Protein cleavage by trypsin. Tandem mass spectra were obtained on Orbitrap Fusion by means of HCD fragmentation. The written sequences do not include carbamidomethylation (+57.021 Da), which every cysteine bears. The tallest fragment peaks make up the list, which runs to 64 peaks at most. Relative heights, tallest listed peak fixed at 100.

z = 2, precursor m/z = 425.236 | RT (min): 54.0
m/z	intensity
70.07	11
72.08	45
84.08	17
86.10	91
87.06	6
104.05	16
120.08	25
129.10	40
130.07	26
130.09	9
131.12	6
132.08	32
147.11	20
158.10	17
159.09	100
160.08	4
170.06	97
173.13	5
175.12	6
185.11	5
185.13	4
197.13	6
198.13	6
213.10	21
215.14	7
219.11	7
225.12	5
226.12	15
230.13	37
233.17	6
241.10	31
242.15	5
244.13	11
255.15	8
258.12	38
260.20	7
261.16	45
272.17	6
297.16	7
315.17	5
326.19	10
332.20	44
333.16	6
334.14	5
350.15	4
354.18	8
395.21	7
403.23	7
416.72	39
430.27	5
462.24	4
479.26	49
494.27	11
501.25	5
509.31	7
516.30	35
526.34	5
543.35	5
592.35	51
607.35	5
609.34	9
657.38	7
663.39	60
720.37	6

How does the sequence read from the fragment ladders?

The precursor at m/z 425.236, charge 2+, has a neutral mass of 848.457 Da.

Beginning at water plus a proton (19.018), read the y ions from the C-terminus:
y1 147.11: +128.09 = K
y2 261.16: +114.05 = N
y3 332.20: +71.04 = A
y4 479.26: +147.06 = F
y5 592.35: +113.09 = L/I
y6 663.39: +71.04 = A
Beyond the last y ion, up to the whole peptide (MH+): 186.07 = W

Peptide: WAIFANK | calculated mass: 848.454 Da. The mass differences alone cannot distinguish L from I.

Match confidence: very high, 99%
Marked peaks: 147.11 [y1 +K], 261.16 [y2 +N], 332.20 [y3 +A], 479.26 [y4 +F], 592.35 [y5 +I], 663.39 [y6 +A], 258.12 [b2 +WA], 129.10 [y1-H2O], 130.09 [y1-NH3], 244.13 [y2-NH3], 315.17 [y3-NH3], 462.24 [y4-NH3], 230.13 [a2], 416.72 [precursor-NH3 2+], 185.13 [AI internal], 219.11 [FA internal], 333.16 [FAN internal], 84.08 [imm K-NH3], 86.10 [imm L/I], 87.06 [imm N], 120.08 [imm F], 159.09 [imm W]